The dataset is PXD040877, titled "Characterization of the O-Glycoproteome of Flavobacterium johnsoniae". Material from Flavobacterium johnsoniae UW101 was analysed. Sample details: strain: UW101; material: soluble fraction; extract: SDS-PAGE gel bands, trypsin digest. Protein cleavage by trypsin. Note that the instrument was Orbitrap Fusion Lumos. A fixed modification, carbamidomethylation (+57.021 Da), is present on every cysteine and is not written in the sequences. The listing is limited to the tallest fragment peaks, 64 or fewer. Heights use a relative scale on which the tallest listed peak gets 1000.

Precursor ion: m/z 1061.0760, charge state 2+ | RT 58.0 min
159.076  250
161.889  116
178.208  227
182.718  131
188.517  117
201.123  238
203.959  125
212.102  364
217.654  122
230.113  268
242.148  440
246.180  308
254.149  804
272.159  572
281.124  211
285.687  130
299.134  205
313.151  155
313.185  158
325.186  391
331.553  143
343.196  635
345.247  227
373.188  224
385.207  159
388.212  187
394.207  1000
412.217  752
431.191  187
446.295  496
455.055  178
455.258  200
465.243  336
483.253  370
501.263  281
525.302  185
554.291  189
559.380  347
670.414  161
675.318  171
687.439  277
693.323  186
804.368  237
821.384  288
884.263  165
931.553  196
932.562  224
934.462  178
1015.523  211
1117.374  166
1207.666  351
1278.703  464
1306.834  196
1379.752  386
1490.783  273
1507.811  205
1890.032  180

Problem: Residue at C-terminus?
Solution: Lysine, symbol K.

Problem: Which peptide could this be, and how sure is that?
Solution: ASLASALQTAFEMLQLTVVK
Assignment confidence: secure, 99%

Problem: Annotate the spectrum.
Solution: {"254.149": "b3-H2O", "412.217": "b5-H2O", "343.196": "b4", "272.159": "b3", "446.295": "y4", "1278.703": "y11", "242.148": "int LQ", "325.186": "b4-H2O", "1379.752": "y12", "483.253": "b6-H2O", "212.102": "int QT-H2O", "1207.666": "y10", "559.380": "y5", "246.180": "y2", "501.263": "b6", "687.439": "y6", "1490.783": "y13-NH3", "230.113": "int QT", "159.076": "b2", "201.123": "int SL", "345.247": "y3", "373.188": "int MLQ", "932.562": "y8 isotope", "1507.811": "y13", "931.553": "y8", "670.414": "y6-NH3", "313.185": "int ALQ"}

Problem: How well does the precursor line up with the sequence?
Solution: Theory gives m/z 1061.0848; the error is then -8.3 ppm.